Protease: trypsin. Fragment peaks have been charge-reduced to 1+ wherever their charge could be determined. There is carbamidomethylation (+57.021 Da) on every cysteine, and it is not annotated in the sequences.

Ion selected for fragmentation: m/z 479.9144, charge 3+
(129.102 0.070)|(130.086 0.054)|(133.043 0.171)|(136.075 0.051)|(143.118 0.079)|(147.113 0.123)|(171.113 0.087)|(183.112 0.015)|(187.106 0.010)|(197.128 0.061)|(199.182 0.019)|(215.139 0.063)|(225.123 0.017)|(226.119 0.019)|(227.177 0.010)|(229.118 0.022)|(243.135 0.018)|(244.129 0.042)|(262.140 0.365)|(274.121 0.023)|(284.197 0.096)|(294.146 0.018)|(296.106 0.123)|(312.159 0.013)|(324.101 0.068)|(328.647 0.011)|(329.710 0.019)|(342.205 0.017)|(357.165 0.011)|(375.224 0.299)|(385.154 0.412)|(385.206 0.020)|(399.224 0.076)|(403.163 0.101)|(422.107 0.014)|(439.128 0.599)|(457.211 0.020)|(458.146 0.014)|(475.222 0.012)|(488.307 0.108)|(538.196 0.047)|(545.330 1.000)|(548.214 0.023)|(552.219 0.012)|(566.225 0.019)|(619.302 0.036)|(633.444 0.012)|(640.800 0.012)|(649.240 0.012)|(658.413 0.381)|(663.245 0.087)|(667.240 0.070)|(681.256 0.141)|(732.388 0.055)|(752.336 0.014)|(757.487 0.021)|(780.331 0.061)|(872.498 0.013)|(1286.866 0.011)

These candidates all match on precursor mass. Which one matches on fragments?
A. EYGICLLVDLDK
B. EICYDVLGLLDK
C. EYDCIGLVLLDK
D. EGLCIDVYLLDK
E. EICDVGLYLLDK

B
Ion matches (b and y): 3 for A, 13 for B, 6 for C, 4 for D and 6 for E.

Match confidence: almost certain
Peak annotations:
129.102: y(1)-H2O
130.086: y(1)-NH3
133.043: imm C(cam)
136.075: imm Y
143.118: LG-CO internal
147.113: y(1)
171.113: LG internal
199.182: LL-CO internal
215.139: a(2)
225.123: b(2)-H2O
227.177: LL internal
229.118: LD internal
243.135: b(2)
244.129: y(2)-H2O
262.140: y(2)
274.121: IC internal
284.197: LGL internal
296.106: CY-CO internal
324.101: CY internal
329.710: y(6)(2+)
342.205: LLD internal
375.224: y(3)
385.154: b(3)-H2O
385.206: DVLG internal
399.224: GLLD internal
403.163: b(3)
439.128: CYD internal
488.307: y(4)
538.196: CYDV internal
545.330: y(5)
548.214: b(4)-H2O
566.225: b(4)
658.413: y(6)
663.245: b(5)-H2O
681.256: b(5)
757.487: y(7)
780.331: b(6)